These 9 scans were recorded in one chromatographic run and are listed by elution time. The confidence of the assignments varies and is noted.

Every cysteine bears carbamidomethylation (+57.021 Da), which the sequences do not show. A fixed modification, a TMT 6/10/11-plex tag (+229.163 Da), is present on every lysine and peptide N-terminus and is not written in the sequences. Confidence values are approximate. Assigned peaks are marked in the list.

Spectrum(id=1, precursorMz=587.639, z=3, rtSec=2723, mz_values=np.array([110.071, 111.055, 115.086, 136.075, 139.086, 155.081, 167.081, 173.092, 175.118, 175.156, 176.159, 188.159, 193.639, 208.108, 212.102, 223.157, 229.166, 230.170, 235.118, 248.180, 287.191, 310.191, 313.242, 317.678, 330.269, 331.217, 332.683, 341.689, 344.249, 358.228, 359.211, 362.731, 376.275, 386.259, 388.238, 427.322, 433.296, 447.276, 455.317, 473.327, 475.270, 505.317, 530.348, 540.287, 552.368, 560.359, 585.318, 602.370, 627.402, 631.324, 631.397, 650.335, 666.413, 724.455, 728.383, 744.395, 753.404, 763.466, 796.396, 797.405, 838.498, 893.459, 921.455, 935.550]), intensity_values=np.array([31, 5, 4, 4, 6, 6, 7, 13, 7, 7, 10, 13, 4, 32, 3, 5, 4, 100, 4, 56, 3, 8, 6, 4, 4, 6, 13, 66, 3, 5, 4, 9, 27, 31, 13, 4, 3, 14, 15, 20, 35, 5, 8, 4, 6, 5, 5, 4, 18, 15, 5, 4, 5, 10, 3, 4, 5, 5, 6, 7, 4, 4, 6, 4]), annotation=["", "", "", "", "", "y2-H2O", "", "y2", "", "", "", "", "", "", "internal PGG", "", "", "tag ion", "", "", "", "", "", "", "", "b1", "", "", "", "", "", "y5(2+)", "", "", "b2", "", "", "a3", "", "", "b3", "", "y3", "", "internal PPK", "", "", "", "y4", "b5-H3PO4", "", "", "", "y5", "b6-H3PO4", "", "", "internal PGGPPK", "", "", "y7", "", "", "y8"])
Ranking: {"TGSSS[+79.9663]PPGGPPKPG": "75%", "TGSS[+79.9663]SPPGGPPKPG": "20%"}
The doubt is over which residue is modified.
Source protein: Paxillin (PXN, P49023)

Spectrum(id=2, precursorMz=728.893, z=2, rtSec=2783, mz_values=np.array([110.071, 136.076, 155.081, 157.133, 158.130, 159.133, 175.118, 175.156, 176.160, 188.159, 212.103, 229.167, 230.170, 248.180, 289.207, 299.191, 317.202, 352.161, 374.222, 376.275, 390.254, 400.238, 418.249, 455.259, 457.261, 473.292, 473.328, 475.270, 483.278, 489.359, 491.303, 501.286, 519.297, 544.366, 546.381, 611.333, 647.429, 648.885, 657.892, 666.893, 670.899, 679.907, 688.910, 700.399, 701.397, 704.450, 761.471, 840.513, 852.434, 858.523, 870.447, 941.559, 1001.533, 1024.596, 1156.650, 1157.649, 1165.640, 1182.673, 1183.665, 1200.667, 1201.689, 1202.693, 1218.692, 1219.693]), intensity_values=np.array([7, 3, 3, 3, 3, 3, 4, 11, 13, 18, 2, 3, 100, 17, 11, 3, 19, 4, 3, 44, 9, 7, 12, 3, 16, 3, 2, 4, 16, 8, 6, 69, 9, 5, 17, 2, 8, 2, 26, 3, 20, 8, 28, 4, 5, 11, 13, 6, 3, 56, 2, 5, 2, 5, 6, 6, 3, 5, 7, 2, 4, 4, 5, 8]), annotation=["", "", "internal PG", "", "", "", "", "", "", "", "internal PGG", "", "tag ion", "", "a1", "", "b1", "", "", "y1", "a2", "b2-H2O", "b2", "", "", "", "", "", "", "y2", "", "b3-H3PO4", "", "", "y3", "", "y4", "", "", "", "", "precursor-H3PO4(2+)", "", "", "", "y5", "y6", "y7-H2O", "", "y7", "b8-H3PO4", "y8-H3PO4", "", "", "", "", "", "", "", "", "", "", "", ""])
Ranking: {"STT[+79.9663]PGGTGIK": "99%"}
Backbone bonds with an ion: 9 of 9 | Source protein: Anillin (ANLN, Q9NQW6)

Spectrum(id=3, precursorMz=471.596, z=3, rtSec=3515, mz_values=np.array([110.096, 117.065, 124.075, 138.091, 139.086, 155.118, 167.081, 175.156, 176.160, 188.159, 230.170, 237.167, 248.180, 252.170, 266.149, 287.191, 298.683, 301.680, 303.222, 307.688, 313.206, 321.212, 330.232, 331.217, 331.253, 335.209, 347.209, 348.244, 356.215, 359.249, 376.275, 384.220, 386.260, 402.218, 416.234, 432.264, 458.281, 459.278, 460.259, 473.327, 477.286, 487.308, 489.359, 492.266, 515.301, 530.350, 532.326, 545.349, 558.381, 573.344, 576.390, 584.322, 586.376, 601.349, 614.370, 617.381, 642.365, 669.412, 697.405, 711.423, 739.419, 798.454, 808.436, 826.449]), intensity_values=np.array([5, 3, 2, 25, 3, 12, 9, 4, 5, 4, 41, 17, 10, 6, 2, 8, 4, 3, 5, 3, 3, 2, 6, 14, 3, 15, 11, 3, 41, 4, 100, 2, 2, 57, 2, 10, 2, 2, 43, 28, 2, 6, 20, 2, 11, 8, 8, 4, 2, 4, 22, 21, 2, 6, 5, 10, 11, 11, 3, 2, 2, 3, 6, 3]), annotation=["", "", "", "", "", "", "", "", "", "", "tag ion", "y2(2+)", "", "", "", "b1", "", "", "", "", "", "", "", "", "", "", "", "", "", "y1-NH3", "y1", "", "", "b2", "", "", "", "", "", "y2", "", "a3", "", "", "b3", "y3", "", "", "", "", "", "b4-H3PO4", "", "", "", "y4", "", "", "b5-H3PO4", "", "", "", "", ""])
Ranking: {"GDIS[+79.9663]ISGPK with an M+1 precursor": "95%"}
Backbone bonds with an ion: 7 of 8 | Source protein: Neuroblast differentiation-associated protein AHNAK (AHNAK, Q09666)

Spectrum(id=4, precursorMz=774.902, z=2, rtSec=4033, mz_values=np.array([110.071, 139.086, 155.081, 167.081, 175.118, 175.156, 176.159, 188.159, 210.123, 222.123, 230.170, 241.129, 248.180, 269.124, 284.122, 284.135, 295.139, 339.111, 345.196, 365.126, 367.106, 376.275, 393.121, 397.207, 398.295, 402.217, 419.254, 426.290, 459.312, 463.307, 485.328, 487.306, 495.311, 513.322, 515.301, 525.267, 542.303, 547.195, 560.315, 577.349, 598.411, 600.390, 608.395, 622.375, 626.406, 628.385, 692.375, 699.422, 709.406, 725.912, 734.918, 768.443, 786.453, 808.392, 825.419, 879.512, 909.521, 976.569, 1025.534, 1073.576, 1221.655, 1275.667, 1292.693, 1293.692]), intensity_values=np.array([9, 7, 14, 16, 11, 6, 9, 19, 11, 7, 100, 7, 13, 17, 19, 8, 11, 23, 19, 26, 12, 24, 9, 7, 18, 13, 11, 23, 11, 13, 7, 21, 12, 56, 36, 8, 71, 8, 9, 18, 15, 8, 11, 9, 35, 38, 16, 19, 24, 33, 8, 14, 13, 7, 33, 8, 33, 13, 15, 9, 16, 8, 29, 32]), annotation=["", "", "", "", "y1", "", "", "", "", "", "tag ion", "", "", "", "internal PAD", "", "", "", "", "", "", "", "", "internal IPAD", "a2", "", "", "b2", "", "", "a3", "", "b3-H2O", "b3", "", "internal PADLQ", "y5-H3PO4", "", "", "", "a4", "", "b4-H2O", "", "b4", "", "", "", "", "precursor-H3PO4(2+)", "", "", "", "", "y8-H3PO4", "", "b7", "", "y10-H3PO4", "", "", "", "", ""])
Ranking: {"PVSIPADLQGS[+79.9663]R": "80%", "another sequence or form": "20%"}

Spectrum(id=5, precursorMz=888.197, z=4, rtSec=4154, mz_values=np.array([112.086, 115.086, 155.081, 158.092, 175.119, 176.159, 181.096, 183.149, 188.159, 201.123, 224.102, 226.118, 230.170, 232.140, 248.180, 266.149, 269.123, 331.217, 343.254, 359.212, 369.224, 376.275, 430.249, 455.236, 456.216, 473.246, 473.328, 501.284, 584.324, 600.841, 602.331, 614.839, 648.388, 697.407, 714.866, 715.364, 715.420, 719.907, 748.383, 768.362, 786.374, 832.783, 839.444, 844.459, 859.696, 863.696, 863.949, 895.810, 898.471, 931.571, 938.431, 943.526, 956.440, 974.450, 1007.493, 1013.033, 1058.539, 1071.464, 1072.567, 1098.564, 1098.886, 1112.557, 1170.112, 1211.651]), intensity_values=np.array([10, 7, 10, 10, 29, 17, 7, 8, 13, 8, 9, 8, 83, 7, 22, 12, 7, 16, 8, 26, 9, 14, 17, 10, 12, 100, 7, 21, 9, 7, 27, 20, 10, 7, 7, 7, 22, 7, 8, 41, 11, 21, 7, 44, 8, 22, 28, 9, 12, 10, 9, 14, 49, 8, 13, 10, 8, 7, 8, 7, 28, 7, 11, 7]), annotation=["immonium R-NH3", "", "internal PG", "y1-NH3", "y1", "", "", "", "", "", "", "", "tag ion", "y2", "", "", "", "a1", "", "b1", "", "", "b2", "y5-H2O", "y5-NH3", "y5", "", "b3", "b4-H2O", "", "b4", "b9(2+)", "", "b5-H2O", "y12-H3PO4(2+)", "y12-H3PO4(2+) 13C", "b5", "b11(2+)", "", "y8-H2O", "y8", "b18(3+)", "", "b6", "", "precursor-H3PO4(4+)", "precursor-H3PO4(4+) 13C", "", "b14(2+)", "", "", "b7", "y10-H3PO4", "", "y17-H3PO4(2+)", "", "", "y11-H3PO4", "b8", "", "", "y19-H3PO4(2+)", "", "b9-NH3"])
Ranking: {"EAATLEVERPLPMEVEKN[+0.9840]S[+79.9663]TPSEPGSGR": "90%"}
Backbone bonds with an ion: 16 of 27 | Source protein: Hepatoma-derived growth factor (HDGF, P51858)

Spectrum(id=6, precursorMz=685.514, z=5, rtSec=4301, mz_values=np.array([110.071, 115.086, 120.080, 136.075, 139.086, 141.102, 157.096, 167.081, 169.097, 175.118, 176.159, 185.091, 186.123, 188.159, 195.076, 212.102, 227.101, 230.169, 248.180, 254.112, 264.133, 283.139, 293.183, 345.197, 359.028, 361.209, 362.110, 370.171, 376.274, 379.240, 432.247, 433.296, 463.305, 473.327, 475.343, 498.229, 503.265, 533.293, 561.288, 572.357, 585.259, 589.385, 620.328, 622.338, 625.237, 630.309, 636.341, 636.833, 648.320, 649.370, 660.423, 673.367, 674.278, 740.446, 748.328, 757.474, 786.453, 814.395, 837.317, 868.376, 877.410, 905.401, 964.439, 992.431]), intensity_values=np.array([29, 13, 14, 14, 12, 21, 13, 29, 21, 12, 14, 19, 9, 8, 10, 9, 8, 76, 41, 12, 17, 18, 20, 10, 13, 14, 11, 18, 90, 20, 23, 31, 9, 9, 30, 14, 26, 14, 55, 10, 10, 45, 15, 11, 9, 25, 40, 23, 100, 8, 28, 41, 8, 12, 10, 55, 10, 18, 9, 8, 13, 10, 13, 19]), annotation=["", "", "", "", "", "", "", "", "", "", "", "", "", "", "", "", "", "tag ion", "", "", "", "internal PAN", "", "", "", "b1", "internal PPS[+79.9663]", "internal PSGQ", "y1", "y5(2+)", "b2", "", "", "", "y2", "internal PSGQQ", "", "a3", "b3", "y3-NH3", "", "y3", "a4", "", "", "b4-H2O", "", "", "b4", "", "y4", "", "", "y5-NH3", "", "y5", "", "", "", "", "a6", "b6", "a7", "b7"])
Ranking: {"MAESPCSPSGQQPPS[+79.9663]PPS[+79.9663]PDELPANVK with an M+1 precursor": "40%", "MAESPCSPS[+79.9663]GQQPPS[+79.9663]PPSPDELPANVK with an M+1 precursor": "20%", "MAESPCSPS[+79.9663]GQQPPSPPS[+79.9663]PDELPANVK with an M+1 precursor": "15%", "MAESPCS[+79.9663]PSGQQPPS[+79.9663]PPSPDELPANVK with an M+1 precursor": "5%", "another sequence or form": "20%"}
The doubt is over which residue is modified.

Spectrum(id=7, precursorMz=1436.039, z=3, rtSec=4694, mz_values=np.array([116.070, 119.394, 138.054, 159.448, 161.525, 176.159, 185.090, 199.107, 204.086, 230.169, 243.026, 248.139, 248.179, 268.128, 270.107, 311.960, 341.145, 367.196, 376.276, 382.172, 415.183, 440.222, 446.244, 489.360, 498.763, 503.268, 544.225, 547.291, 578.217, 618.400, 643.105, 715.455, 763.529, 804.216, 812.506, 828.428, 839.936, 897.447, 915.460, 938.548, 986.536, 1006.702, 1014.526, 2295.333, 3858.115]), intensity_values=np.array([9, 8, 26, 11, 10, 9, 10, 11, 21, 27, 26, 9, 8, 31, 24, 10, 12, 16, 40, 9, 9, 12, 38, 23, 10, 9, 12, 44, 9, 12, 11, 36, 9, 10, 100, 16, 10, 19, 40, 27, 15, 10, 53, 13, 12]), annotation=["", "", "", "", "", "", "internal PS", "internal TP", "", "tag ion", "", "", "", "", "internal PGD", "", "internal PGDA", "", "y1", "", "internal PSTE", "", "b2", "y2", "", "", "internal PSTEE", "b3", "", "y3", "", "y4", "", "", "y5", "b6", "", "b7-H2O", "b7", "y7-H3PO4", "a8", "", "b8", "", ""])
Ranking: {"TDTPPSSVPTSVISTPSTEEIQSETPGDAQGS[+79.9663]PPELK with an M+1 precursor": "85%", "another sequence or form": "15%"}
Backbone bonds with an ion: 10 of 36 | Source protein: Chromatin assembly factor 1 subunit B (CHAF1B, Q13112)

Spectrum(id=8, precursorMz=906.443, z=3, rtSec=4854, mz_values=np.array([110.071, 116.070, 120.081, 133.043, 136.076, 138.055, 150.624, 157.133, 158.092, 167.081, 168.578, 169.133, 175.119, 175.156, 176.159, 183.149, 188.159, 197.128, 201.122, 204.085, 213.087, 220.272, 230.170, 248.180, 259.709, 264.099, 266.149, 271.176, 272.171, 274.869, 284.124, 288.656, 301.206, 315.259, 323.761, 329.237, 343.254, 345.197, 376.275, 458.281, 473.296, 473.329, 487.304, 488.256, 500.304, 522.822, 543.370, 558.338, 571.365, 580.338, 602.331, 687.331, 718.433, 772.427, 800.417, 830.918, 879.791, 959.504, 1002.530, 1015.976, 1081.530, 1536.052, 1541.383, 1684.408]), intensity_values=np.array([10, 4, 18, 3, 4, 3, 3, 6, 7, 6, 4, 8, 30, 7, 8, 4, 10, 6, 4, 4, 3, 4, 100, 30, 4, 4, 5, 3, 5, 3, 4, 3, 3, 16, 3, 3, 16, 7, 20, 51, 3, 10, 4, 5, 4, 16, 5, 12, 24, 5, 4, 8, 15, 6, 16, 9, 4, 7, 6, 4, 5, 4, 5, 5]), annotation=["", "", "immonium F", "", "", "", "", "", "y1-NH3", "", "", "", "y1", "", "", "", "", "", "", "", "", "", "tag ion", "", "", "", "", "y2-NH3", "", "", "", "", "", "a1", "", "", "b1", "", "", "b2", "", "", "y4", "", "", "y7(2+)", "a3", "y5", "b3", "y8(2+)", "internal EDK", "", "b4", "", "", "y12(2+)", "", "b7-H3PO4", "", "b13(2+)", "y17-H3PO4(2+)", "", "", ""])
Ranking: {"IDLFGS[+79.9663]DNEEEDKEAAQLR": "99%"}
Backbone bonds with an ion: 11 of 18 | Source protein: Elongation factor 1-delta (EEF1D, P29692)

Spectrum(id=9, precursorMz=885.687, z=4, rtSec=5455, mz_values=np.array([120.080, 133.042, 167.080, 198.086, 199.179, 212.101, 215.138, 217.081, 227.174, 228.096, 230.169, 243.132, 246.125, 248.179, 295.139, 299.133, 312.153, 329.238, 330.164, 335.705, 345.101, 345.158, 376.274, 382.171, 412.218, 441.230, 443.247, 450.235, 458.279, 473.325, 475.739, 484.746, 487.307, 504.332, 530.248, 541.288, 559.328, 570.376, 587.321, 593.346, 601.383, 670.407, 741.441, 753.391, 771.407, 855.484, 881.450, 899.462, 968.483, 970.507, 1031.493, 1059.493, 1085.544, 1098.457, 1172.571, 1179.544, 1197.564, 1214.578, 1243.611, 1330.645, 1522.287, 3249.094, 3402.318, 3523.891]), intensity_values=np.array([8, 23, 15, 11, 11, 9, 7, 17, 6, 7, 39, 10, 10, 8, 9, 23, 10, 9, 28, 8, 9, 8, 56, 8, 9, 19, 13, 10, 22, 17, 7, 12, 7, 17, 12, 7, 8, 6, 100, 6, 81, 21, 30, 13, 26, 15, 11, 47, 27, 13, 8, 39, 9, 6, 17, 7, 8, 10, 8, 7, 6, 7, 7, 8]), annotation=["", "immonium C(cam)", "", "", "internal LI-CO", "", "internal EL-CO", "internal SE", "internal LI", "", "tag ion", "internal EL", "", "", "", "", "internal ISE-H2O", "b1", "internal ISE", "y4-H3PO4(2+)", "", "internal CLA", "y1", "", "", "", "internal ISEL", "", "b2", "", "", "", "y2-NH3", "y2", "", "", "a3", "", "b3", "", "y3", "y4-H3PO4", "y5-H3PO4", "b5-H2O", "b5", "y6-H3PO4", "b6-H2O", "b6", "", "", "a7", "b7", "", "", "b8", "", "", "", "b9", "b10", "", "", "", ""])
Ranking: {"VEEPSQCLASGTAISELIIEDNNAS[+79.9663]PQK with an M+1 precursor": "99%"}
Backbone bonds with an ion: 12 of 27 | Source protein: Telomere-associated protein RIF1 (RIF1, Q5UIP0)

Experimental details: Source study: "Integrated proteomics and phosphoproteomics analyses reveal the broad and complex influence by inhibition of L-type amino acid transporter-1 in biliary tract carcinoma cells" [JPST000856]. The sample is from Homo sapiens. Sample details: strain: KKU-213; material: biliary tract cancer cells; extract: IMAC phosphopeptide enrichment. Enzymatic digestion was performed using trypsin. Instrument = Q Exactive.